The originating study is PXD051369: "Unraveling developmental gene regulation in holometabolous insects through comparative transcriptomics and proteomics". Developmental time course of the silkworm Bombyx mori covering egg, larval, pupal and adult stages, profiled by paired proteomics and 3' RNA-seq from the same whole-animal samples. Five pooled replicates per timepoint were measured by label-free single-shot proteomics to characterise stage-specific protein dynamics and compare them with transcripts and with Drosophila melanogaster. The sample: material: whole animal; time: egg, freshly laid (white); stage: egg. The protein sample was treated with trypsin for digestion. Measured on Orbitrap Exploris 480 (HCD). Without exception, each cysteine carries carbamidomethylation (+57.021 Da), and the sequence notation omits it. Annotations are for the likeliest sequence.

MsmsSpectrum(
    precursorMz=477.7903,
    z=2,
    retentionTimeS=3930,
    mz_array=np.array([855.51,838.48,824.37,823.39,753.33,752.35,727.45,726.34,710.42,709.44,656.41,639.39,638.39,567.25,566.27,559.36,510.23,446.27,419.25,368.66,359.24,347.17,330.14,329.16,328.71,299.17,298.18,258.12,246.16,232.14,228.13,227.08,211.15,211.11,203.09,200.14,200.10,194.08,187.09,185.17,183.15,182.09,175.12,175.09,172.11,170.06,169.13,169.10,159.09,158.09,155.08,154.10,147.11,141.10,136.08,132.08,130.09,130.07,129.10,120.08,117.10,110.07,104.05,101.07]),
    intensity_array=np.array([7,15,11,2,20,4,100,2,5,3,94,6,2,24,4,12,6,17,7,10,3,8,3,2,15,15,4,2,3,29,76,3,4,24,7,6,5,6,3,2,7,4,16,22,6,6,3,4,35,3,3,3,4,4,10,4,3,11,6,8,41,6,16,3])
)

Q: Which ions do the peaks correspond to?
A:
y1	175.12
y2	246.16
y3	359.24
y4	446.27
y5	559.36
y6	656.41
y6++	328.71
y7	727.45
y8	855.51
b2	228.13
b3	299.17
y1-NH3	158.09
y6-H2O	638.39
y6-NH3	639.39
y7-H2O	709.44
y7-NH3	710.42
y8-NH3	838.48
y8-H2O++	419.25
b2-NH3	211.11
a2	200.14
internal AP-CO	141.10
internal AP	169.10
internal QA-CO	172.11
internal PL-CO	183.15
internal QA	200.10
internal PL	211.15
internal PLS	298.18
immonium Q	101.07

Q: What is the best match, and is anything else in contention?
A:
  VQAPLSLAR | 0.99

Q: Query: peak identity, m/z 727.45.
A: The peak at m/z 727.45 is assigned to y7, which represents the last 7 residues (APLSLAR), charge 1+.